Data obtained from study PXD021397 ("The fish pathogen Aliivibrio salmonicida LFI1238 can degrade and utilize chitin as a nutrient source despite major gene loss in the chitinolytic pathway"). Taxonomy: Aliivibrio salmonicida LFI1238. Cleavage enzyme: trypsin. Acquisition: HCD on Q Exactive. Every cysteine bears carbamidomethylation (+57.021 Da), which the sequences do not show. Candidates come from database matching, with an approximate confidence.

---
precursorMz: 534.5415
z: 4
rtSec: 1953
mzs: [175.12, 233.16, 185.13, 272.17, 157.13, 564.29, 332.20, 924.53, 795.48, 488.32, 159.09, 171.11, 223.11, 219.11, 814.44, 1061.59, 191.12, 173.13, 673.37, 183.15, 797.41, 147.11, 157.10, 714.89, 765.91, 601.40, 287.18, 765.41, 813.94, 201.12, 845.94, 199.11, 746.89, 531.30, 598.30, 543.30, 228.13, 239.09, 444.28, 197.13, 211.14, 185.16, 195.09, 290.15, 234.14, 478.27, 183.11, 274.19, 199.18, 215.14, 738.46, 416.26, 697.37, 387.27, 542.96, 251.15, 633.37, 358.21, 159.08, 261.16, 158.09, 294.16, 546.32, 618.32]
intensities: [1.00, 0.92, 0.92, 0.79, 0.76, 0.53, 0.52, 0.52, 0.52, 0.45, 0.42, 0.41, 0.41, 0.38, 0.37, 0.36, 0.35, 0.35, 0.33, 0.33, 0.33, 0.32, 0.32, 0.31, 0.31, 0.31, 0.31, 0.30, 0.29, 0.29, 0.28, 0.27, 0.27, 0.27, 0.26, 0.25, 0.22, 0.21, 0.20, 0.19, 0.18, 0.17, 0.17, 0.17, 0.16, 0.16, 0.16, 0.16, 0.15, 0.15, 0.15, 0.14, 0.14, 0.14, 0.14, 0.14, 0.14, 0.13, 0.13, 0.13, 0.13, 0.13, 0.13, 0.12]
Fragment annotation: 175.12: y1; 233.16: internal-FI-CO; 185.13: b2; 157.13: a2; 564.29: y15+++; 332.20: b3; 924.53: y8; 795.48: y7; 488.32: y4; 171.11: internal-PT-CO; 219.11: internal-AF; 814.44: y15-CH4SO++ isotope; 1061.59: y9; 191.12: internal-AF-CO; 673.37: y12++; 183.15: internal-IP-CO; 797.41: y14++; 714.89: y13-CH4SO++; 765.91: y14-CH4SO++ isotope; 601.40: y5; 765.41: y14-CH4SO++; 813.94: y15-CH4SO++; 845.94: y15++; 199.11: internal-PT; 746.89: y13++; 531.30: y9++; 228.13: internal-NL; 197.13: internal-LT-H2O; 211.14: internal-IP; 195.09: internal-GH; 274.19: y2; 215.14: internal-LT; 738.46: y6; 387.27: y3; 251.15: internal-LH; 261.16: internal-FI; 158.09: y1-NH3
ID: IAFIPTM[+15.9949]GNLHEGHLTLVR
ID confidence: 99%
PTMs: oxidation on M7
Calculated mass: 2134.1357 Da
Matched intensity: 68%
From protein: Pantothenate synthetase (panC, B6ELE2)
Protein positions: 24-42
Protein's organism: Aliivibrio salmonicida
Measured neutral mass: 2134.137 Da
Stretches of unproven order: I1-A2, G8-L10